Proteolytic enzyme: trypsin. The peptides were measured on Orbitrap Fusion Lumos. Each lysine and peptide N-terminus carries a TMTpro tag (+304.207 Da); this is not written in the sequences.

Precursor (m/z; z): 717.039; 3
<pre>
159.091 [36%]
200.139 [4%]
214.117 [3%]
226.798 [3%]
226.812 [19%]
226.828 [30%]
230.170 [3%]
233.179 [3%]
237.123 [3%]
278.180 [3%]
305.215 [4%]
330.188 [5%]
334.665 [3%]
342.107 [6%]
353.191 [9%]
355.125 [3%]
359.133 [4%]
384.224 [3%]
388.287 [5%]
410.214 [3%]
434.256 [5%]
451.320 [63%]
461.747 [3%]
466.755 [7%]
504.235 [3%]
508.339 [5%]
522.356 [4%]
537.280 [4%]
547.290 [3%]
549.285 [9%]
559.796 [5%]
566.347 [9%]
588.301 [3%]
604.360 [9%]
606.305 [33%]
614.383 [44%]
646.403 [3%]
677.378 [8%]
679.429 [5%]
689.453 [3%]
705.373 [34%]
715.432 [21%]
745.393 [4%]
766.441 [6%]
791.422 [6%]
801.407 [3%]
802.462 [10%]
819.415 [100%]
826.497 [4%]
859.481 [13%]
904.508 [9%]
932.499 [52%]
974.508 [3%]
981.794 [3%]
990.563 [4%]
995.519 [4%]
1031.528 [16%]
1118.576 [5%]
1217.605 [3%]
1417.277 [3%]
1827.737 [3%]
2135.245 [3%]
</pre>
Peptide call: EDGVNIWGDGSTYK, probability 99%
PTMs: only the fixed ones | Calculated mass: 2148.0984 Da | Matched intensity: 71% | Cleavages seen: 13 of 13 | Precursor neutral mass: 2148.095 Da
Peak assignments:
159.091  immonium W
214.117  internal-VN
305.215  whole tag
359.133  internal-WGD
384.224  internal-GVNI
434.256  b1
451.320  y1
549.285  b2
606.305  b3
614.383  y2
677.378  a4
705.373  b4
715.432  y3
791.422  a5
801.407  b5-H2O
802.462  y4
819.415  b5
859.481  y5
904.508  a6
932.499  b6
974.508  y6
1031.528  y7
1118.576  b7
1217.605  y8